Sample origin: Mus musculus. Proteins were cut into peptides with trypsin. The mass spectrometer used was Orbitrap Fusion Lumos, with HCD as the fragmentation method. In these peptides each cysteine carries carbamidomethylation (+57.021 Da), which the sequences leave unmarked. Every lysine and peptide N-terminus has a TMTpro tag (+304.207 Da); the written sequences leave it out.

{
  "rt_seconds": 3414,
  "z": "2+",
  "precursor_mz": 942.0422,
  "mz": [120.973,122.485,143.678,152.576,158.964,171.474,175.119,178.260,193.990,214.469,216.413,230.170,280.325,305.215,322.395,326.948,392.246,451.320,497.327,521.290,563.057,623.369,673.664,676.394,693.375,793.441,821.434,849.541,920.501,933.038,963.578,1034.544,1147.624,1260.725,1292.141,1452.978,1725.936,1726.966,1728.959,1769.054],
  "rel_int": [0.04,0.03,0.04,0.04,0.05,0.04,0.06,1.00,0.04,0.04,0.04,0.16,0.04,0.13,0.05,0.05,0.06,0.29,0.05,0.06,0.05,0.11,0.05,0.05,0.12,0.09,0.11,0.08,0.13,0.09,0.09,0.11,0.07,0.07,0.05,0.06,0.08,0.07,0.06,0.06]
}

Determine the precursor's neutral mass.
With 1.00728 as the proton mass, (m/z − 1.00728) × 2 = 1882.070 Da.

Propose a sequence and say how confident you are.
{"SETAQVNLLGDK": "very strong, 99%"}

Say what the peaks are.
451.320: y1, 623.369: y3, 849.541: y5, 963.578: y6, 392.246: b1, 521.290: b2, 693.375: b4, 821.434: b5, 920.501: b6, 1034.544: b7, 1147.624: b8, 793.441: a5, 933.038: prec-H2O^2+, 305.215: tag ion

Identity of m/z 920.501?
The peak at m/z 920.501 is the ion b6, which here means the first 6 residues (SETAQV), charge 1+.

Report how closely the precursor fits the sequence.
From the calculated m/z, 942.0401, an error of +2.2 ppm follows.

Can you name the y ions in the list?
y1, y3, y5 and y6.

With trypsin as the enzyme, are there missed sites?
The peptide contains none.